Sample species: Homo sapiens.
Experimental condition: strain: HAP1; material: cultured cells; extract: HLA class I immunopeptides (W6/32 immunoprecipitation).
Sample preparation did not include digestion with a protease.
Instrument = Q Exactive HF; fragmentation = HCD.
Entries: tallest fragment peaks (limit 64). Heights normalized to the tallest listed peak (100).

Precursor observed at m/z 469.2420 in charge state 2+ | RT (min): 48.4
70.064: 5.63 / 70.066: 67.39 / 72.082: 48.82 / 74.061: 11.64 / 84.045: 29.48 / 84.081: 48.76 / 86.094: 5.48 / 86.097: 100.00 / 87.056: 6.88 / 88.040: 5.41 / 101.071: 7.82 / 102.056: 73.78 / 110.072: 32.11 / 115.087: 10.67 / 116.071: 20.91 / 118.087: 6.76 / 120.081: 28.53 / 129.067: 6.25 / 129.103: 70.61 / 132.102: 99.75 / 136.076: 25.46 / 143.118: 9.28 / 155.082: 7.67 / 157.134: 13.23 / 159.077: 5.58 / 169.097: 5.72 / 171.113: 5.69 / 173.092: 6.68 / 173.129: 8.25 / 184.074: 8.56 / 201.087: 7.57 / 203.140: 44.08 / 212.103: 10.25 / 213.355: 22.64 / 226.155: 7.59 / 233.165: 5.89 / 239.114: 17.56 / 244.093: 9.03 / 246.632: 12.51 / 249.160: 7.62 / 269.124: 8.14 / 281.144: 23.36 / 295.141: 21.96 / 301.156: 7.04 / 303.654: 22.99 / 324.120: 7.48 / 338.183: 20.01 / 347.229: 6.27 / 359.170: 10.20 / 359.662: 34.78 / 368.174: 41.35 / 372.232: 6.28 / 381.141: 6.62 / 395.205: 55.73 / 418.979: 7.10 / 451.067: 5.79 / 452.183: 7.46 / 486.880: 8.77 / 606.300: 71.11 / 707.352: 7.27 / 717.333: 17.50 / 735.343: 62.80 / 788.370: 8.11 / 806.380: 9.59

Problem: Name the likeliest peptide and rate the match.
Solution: HTVGPNEAL (confidence 99%)

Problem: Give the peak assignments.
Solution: 86.097 imm. L/I; 132.102 y1; 102.056 imm. E; 606.300 b6; 70.066 imm. P; 735.343 b7; 395.205 b4; 72.082 imm. V; 203.140 y2; 368.174 b7^2+; 359.662 b7-NH3^2+; 110.072 imm. H; 84.045 imm. E-H2O; 303.654 b6^2+; 295.141 b6-NH3^2+; 338.183 b3; 239.114 b2; 717.333 b7-H2O; 246.632 b5^2+; 74.061 imm. T; 212.103 internal PN; 359.170 b7-H2O^2+; 806.380 b8; 244.093 internal NE; 269.124 internal GPN; 788.370 b8-H2O; 155.082 internal GP; 201.087 internal EA; 707.352 a7; 87.056 imm. N; 173.092 internal EA-CO